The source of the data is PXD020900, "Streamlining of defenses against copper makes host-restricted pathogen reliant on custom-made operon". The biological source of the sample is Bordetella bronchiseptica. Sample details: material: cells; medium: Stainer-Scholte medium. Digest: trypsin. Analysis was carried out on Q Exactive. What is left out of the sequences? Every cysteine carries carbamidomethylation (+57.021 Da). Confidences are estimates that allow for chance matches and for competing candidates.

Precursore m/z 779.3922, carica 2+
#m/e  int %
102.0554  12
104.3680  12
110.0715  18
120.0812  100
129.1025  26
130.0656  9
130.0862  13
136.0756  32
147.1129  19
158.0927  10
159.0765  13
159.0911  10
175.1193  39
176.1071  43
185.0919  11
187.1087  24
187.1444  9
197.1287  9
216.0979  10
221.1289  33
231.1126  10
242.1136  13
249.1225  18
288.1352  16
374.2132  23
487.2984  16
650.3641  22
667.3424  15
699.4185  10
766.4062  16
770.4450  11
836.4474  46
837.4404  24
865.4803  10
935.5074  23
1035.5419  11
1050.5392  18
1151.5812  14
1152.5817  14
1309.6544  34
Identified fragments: 175.1193: y1 +R; 374.2132: y3 +AQ; 487.2984: y4 +I; 650.3641: y5 +Y; 836.4474: y6 +W; 935.5074: y7 +V; 1050.5392: y8 +D; 1151.5812: y9 +T; 1309.6544: y11 +GT; 249.1225: b2 +FT; 158.0927: y1-NH3; 231.1126: b2-H2O; 288.1352: b3-H2O; 221.1289: a2; 159.0765: internal-TG; 120.0812: imm(F); 136.0756: imm(Y); 159.0911: imm(W); 1152.5817: y9 M+1
Likeliest peptide: FTGTTDVWYIAQR
Certainty: 99%
Not ruled out: none found
Monoisotopic mass: 1556.7623 Da; Mass error: +4.8 ppm; Matched intensity: 60%; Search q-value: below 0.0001; Measured neutral mass: 1556.770 Da